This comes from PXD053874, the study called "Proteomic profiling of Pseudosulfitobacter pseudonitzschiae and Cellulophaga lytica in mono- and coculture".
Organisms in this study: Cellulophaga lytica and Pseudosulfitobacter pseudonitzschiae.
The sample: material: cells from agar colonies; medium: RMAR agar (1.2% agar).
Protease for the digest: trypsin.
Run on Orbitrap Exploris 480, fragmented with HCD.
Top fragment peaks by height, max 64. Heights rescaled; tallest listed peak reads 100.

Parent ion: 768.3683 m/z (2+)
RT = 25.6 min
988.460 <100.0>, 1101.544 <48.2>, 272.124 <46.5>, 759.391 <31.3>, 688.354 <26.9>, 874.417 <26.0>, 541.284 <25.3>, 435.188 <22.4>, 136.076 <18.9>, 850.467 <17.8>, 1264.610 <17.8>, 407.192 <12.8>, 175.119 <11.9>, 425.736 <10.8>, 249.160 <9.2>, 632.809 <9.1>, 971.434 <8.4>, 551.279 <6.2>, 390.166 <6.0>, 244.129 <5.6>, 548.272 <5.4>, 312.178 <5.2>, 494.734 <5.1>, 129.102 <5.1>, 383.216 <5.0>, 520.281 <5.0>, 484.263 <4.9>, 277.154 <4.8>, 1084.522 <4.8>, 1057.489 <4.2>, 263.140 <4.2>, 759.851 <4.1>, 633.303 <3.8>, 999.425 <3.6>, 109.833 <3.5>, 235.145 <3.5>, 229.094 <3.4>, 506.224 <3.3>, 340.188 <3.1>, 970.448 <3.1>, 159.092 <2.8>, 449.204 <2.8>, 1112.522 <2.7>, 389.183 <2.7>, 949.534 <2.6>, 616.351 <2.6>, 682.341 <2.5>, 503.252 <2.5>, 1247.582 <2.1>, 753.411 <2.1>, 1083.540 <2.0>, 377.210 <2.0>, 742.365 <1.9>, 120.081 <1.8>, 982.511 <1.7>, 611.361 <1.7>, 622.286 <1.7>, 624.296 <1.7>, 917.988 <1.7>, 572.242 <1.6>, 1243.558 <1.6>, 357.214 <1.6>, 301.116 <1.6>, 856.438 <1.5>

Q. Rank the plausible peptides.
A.
#1 GDVYINDAFGTAHR - 99%

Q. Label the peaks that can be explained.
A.
  175.119 y1
  312.178 y2
  383.216 y3
  484.263 y4
  541.284 y5
  688.354 y6
  759.391 y7
  874.417 y8
  988.460 y9
  494.734 y9++
  1101.544 y10
  551.279 y10++
  1264.610 y11
  632.809 y11++
  682.341 y12++
  272.124 b3
  435.188 b4
  548.272 b5
  742.365 y7-NH3
  970.448 y9-H2O
  971.434 y9-NH3
  1083.540 y10-H2O
  1084.522 y10-NH3
  1247.582 y11-NH3
  624.296 y11-NH3++
  244.129 a3
  407.192 a4
  520.281 a5
  759.851 p-NH3++
  235.145 int(VY-CO)
  249.160 int(YI-CO)
  263.140 int(VY)
  277.154 int(YI)
  301.116 int(NDA)
  506.224 int(YIND)
  120.081 Imm-F
  136.076 Imm-Y